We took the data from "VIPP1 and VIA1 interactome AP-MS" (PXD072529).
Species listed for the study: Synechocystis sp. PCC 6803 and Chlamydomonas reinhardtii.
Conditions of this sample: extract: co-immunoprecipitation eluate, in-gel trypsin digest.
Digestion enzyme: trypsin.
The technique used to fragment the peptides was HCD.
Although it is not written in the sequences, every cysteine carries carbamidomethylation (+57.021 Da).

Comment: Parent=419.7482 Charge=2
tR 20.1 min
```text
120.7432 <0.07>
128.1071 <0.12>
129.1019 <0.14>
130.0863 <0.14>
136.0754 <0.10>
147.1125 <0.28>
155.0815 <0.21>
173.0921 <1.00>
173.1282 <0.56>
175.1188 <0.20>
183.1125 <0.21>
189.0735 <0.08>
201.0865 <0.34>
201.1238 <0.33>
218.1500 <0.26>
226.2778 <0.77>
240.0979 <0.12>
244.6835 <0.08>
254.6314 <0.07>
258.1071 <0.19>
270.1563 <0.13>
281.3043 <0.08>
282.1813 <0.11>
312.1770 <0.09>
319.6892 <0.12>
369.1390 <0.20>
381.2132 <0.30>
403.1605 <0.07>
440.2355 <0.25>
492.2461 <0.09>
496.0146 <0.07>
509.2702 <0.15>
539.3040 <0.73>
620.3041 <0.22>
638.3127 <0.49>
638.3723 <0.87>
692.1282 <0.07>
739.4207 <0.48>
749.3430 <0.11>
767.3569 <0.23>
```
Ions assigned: 175.1188 y1, 312.1770 y2, 440.2355 y3, 539.3040 y4, 270.1563 y4^2, 638.3723 y5, 319.6892 y5^2, 739.4207 y6, 201.1238 b2, 183.1125 b2-H2O, 282.1813 b3-H2O, 173.1282 a2
Rank 1: VTVVQHR, secure
Error: -0.3 ppm; Share of listed intensity explained: 40%; Backbone bonds with an ion: 6 of 6; Protein: Uncharacterized protein (CHLRE_03g184050v5, A0A2K3DXZ3); Species: Chlamydomonas reinhardtii